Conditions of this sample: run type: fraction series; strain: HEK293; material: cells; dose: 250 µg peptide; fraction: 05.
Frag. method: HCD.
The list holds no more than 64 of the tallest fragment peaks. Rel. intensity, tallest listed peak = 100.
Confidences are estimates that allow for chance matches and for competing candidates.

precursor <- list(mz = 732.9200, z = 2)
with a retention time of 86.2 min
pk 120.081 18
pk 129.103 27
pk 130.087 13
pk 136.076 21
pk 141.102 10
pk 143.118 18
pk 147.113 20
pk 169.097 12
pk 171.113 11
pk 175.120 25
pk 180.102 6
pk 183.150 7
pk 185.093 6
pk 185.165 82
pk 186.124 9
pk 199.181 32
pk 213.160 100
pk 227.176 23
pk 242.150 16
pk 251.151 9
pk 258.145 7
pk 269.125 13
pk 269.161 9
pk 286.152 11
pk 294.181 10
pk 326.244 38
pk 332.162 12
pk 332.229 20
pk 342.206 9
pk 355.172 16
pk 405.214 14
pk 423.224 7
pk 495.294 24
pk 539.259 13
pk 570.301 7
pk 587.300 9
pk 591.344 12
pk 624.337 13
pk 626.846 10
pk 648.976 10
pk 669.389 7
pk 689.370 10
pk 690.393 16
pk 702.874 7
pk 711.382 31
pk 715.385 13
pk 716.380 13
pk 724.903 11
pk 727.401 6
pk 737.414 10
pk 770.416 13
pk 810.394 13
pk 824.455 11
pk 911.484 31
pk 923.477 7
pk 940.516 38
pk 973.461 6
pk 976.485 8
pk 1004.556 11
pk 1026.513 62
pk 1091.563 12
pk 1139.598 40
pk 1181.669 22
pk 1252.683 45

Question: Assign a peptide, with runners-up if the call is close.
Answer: IVLLDSSLEYKKG, probability 0.99

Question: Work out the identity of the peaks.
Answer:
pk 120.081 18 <?>
pk 129.103 27 <?>
pk 130.087 13 <?>
pk 136.076 21 <Y immonium>
pk 141.102 10 <?>
pk 143.118 18 <?>
pk 147.113 20 <?>
pk 169.097 12 <?>
pk 171.113 11 <?>
pk 175.120 25 <?>
pk 180.102 6 <?>
pk 183.150 7 <?>
pk 185.093 6 <?>
pk 185.165 82 <a2>
pk 186.124 9 <y2-H2O>
pk 199.181 32 <int LL-CO>
pk 213.160 100 <b2>
pk 227.176 23 <int LL>
pk 242.150 16 <?>
pk 251.151 9 <?>
pk 258.145 7 <?>
pk 269.125 13 <?>
pk 269.161 9 <?>
pk 286.152 11 <?>
pk 294.181 10 <?>
pk 326.244 38 <b3>
pk 332.162 12 <?>
pk 332.229 20 <y3>
pk 342.206 9 <int LLD>
pk 355.172 16 <?>
pk 405.214 14 <?>
pk 423.224 7 <?>
pk 495.294 24 <y4>
pk 539.259 13 <?>
pk 570.301 7 <y10++>
pk 587.300 9 <?>
pk 591.344 12 <?>
pk 624.337 13 <y5>
pk 626.846 10 <y11++>
pk 648.976 10 <?>
pk 669.389 7 <?>
pk 689.370 10 <?>
pk 690.393 16 <?>
pk 702.874 7 <?>
pk 711.382 31 <?>
pk 715.385 13 <?>
pk 716.380 13 <?>
pk 724.903 11 <?>
pk 727.401 6 <?>
pk 737.414 10 <y6>
pk 770.416 13 <?>
pk 810.394 13 <?>
pk 824.455 11 <y7>
pk 911.484 31 <y8>
pk 923.477 7 <?>
pk 940.516 38 <?>
pk 973.461 6 <?>
pk 976.485 8 <?>
pk 1004.556 11 <?>
pk 1026.513 62 <y9>
pk 1091.563 12 <?>
pk 1139.598 40 <y10>
pk 1181.669 22 <?>
pk 1252.683 45 <y11>